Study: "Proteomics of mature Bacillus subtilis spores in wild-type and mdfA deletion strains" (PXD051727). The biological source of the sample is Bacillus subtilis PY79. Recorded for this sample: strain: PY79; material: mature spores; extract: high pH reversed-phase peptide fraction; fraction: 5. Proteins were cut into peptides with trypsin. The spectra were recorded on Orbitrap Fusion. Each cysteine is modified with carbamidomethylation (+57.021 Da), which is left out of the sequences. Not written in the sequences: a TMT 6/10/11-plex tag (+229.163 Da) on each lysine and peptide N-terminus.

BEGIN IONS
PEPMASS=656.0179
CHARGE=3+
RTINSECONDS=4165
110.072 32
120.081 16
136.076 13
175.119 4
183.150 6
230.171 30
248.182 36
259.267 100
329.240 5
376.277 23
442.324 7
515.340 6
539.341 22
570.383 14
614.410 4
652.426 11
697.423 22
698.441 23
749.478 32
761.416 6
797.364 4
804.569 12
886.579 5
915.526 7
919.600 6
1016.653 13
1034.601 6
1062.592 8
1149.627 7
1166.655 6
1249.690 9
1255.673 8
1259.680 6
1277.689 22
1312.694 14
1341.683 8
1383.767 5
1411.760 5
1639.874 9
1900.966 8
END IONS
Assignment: TIAVQGVGNVAYN(+0.98)LCR selected as M+1 [30%]
Precursor neutral mass: 1965.032 Da (M+1 peak)
Fragment assignments:
- 136.076: Imm-Y
- 175.119: y1
- 230.171: intact tag
- 515.340: b3
- 614.410: b4
- 797.364: y6